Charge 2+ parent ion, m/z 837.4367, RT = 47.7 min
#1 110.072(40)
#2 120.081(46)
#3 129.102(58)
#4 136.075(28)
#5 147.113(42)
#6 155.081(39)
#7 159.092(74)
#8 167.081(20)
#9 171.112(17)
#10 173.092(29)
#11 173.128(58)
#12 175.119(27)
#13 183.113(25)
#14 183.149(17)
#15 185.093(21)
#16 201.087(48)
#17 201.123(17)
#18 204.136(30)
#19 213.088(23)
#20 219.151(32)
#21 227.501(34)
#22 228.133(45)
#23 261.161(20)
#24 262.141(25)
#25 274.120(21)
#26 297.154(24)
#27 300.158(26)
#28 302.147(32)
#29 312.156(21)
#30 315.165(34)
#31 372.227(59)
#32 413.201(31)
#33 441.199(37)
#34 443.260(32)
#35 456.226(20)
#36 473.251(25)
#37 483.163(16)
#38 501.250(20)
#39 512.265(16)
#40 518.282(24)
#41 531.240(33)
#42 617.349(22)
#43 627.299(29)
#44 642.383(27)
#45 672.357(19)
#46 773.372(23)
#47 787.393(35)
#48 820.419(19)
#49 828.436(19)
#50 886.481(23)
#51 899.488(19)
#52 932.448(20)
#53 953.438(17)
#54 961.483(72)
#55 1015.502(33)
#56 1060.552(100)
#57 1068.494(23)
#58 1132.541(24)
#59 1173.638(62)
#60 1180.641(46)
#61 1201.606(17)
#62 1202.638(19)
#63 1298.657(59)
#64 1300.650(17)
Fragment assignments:
y1 147.11
y4 518.28
y5 617.35
y8 961.48
y9 1060.55
y10 1173.64
b2 228.13
b3 315.17
b4 501.25
y1-H2O 129.10
b3-H2O 297.15
a4 473.25
prec-H2O^2 828.44
imm. W 159.09
Possible peptides:
- LNSWIVSQEVELEK (firm)
Monoisotopic mass: 1672.8672 Da; Explained intensity: 31%; From protein: Nesprin-2 (SYNE2, F1MF78); Precursor neutral mass: 1672.859 Da; Stretches of unproven order: L1-N2, S7-E9, E11-E13

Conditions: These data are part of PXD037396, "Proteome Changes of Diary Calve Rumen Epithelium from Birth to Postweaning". Source organism: Bos taurus. Recorded for this sample: strain: Holstein; material: rumen epithelium. The protease used was trypsin. The instrument in this experiment was Q Exactive HF; ions were fragmented by HCD.